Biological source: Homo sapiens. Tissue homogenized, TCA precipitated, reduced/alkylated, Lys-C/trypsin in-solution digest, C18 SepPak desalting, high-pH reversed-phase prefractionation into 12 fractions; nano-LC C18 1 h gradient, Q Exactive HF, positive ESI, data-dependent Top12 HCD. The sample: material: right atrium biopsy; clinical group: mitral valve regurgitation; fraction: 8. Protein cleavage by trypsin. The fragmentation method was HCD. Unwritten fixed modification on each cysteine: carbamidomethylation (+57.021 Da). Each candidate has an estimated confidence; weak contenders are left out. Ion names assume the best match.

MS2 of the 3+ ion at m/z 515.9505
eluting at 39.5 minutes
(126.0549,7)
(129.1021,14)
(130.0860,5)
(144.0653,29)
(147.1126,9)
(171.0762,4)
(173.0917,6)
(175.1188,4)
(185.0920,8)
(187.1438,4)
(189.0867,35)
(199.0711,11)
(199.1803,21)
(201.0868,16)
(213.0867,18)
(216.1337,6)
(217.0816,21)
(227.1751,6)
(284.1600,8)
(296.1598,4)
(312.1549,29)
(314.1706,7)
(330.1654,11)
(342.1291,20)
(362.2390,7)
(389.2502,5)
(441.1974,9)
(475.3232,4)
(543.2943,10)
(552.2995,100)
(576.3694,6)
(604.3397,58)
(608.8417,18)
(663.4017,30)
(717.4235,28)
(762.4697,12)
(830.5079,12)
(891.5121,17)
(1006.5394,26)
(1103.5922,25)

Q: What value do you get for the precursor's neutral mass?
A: 1544.830 Da, the result of (m/z minus 1.00728) times 3.

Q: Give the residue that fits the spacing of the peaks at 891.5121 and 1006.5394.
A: The interval measures 115.0273 and matches aspartate (D), residue mass 115.0269.

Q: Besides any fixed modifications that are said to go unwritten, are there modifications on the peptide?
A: None.

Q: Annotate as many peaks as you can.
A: {"y1": 147.1126, "y3": 362.2390, "y4": 475.3232, "y5": 576.3694, "y6": 663.4017, "y7": 762.4697, "y8": 891.5121, "y9": 1006.5394, "y10": 1103.5922, "y10^2": 552.2995, "y11^2": 608.8417, "b2": 217.0816, "b3": 330.1654, "y1-H2O": 129.1021, "y1-NH3": 130.0860, "y10-H2O^2": 543.2943, "b2-H2O": 199.0711, "b3-H2O": 312.1549, "a2": 189.0867, "internal-PD-CO": 185.0920, "internal-LL-CO": 199.1803, "internal-PD": 213.0867, "internal-SK": 216.1337, "internal-LL": 227.1751, "internal-PDE": 342.1291, "internal-PDEV": 441.1974}

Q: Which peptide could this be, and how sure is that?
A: DTLLPDEVSTLSKK
ID confidence: 99%

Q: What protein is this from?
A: Reticulon-4 (RTN4, Q9NQC3), residues 812 to 825.